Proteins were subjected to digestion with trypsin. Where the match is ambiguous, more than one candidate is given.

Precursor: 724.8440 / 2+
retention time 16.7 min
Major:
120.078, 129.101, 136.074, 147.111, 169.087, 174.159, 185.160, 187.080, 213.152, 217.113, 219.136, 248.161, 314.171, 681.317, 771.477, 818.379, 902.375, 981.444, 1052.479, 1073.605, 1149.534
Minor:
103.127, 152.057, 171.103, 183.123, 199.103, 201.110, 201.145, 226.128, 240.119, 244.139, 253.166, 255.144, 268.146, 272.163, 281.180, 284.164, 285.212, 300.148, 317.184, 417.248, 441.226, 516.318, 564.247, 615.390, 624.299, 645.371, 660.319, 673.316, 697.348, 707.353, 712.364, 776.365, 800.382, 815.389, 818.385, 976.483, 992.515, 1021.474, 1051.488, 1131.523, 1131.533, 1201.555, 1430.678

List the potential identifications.
1) EGIPAYHGFGGN[+0.9840]TK (very likely, 90%)

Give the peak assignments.
129.10 y1-H2O | 136.07 immonium Y | 147.11 y1 | 248.16 y2 | 272.16 a3 | 624.30 y6 | 660.32 y13^2 | 681.32 y7 | 818.38 y8 | 981.44 y9 | 1052.48 y10 | 1131.52 y11-H2O | 1149.53 y11

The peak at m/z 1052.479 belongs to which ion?
The signal at m/z 1052.479 is annotated y10: the last 10 residues (AYHGFGGNTK), charge 1+.

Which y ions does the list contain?
y1, y2, y6, y7, y8, y9, y10, y11 and y13.

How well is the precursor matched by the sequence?
Using the theoretical m/z of 724.8439, one obtains an error of +0.2 ppm.

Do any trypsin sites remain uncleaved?
No, none.